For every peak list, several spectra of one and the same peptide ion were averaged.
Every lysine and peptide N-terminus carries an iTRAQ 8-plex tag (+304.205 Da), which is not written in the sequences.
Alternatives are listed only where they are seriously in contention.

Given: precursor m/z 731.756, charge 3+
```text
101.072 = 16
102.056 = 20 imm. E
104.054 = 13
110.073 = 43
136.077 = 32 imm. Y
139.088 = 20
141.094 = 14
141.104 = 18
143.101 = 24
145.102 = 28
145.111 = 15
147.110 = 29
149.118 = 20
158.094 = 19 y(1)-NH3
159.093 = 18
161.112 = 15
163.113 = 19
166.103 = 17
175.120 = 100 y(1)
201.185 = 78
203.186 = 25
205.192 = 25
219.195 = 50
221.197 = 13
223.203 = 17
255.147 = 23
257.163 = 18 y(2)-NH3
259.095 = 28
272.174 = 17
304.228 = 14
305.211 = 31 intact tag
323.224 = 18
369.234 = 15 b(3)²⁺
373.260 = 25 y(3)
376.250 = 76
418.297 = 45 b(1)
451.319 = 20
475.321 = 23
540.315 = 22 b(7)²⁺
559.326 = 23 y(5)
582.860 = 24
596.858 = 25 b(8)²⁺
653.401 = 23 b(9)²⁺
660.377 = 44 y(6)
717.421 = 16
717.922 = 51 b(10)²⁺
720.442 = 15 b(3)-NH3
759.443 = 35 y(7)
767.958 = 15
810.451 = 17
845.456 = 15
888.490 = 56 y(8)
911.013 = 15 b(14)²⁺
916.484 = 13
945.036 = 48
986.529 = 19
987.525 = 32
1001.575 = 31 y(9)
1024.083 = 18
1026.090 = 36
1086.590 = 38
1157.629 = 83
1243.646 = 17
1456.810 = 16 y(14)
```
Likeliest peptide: LYRPGTSILEVTGEVVR (high)
Modified residues: only the fixed ones; Matched intensity: 37%; Source protein: Xaa-Pro aminopeptidase (pepP, P15034)

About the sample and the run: The sample derives from Escherichia coli. Fragmentation used: HCD.